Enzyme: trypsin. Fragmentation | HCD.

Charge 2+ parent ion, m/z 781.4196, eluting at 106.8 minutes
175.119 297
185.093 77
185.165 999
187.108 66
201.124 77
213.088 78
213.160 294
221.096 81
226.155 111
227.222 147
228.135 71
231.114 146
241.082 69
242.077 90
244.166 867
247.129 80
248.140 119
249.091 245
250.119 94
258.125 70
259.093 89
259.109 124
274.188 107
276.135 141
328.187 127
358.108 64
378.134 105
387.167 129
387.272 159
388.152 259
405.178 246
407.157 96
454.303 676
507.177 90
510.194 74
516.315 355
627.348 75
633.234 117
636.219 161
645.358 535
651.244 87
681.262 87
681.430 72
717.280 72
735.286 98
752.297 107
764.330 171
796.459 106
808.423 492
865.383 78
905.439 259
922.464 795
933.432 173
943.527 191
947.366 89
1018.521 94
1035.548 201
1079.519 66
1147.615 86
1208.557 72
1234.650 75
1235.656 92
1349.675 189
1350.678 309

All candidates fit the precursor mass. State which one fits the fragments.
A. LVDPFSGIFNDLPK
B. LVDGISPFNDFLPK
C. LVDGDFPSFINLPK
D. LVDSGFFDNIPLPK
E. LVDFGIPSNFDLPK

D
Matched b and y ion counts: 5 for A, 5 for B, 5 for C, 10 for D and 6 for E.

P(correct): 99%
Fragment ions: 185.165 is a2+ | 213.160 is b2+ | 226.155 is y2-H2O+ | 244.166 is y2+ | 328.187 is b3+ | 407.157 is internal-DSGF | 454.303 is y4+ | 681.430 is y6+ | 796.459 is y7+ | 943.527 is y8+ | 1147.615 is y10+ | 1234.650 is y11+ | 1235.656 is y11+ iso1 | 1349.675 is y12+ | 1350.678 is y12+ iso1